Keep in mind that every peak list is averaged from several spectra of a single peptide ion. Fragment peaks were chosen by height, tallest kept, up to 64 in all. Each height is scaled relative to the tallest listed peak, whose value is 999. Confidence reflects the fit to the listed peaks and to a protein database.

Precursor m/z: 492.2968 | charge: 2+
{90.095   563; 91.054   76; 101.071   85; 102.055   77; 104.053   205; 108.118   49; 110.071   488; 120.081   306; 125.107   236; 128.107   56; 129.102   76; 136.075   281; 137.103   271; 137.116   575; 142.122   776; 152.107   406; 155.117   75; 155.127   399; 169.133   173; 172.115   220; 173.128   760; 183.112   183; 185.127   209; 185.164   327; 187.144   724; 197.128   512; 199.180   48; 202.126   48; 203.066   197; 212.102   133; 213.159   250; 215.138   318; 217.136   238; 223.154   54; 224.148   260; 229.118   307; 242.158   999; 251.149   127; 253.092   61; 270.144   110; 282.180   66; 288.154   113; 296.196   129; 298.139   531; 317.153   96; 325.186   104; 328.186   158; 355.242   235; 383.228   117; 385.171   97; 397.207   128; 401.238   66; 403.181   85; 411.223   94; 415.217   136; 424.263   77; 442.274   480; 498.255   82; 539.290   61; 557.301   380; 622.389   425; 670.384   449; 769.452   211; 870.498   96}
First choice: LTVLDSLSK(+8), almost certain, 99%
Modified residues: a heavy SILAC label on K9 | Molecular formula: C37[13C]6H78N8[15N]2O15 | Theoretical neutral mass: 982.5790 Da | Share of listed intensity explained: 42% | Backbone bonds with an ion: 8 of 8 | Protein: Phosphoglycerate kinase (pgk, P0A799) | Location: 198-206 | Taxon: Escherichia coli | Residues whose order the peaks leave open: none
Peak identities: y1-H2O+ 137.116 | y1+ 155.127 | a2+ 187.144 | b2-H2O+ 197.128 | b2+ 215.138 | y2-H2O+ 224.148 | y2+ 242.158 | internal SLS-H2O 270.144 | internal SLS 288.154 | b3-H2O+ 296.196 | internal VLD 328.186 | y3+ 355.242 | internal DSLS 403.181 | internal VLDS 415.217 | y4-H2O+ 424.263 | y4+ 442.274 | y5-H2O+ 539.290 | y5+ 557.301 | y6+ 670.384 | y7+ 769.452 | y8+ 870.498

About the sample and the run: Origin (species): Escherichia coli. Fragmentation used: HCD.